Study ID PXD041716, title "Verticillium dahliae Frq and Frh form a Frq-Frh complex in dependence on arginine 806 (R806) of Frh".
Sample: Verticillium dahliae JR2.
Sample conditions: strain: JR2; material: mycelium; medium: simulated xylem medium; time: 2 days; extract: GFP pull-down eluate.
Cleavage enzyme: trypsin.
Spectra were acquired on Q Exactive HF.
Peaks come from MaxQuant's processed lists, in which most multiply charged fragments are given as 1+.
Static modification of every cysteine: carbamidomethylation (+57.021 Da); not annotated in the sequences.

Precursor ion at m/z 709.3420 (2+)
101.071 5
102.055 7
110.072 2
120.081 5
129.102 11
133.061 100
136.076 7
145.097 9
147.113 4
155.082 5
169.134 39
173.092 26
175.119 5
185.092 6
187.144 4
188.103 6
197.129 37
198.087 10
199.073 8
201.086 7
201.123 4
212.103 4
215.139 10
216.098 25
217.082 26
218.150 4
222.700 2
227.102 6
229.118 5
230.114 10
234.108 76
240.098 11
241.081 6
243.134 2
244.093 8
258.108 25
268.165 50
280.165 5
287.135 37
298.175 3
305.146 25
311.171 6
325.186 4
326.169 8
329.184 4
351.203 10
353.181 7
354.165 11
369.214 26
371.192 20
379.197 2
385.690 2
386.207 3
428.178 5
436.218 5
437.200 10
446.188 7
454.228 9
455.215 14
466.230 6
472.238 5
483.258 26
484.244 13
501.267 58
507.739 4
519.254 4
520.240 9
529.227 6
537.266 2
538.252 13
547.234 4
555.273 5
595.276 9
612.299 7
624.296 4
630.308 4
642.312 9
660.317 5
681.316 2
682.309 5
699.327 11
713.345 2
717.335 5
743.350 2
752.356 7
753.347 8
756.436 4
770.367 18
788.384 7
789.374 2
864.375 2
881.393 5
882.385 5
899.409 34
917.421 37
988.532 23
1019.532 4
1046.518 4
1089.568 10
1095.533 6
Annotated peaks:
ion	m/z
a1	101.071
imm. E	102.055
y1	133.061
internal AT-CO	145.097
internal AT-H2O	155.082
internal PV-CO	169.134
internal AT	173.092
internal LT-CO	187.144
internal PV	197.129
internal AE	201.086
internal LT	215.139
y2-H2O	216.098
y2-NH3	217.082
internal EP	227.102
a2	230.114
y2	234.108
b2-H2O	240.098
b2-NH3	241.081
internal EL	243.134
b2	258.108
internal PVA	268.165
y3-H2O	287.135
y3	305.146
internal EPV	326.169
b3-H2O	353.181
b3-NH3	354.165
internal PVAT	369.214
b3	371.192
y4-H2O	386.207
b4-H2O	454.228
b4-NH3	455.215
b4	472.238
y5-H2O	483.258
y5-NH3	484.244
y5	501.267
b5-H2O	555.273
b6-H2O	612.299
b6	630.308
b7-H2O	699.327
b7	717.335
b8-H2O	770.367
b8	788.384
b9-H2O	899.409
b9	917.421
b11-H2O	1095.533
Best match: QELTTGSAEPVATN
Probability correct: 99%
Mods: none
Explained intensity: 74%
Order not fixed by the main ion series: Q1-E2, T5-G6, P10-V11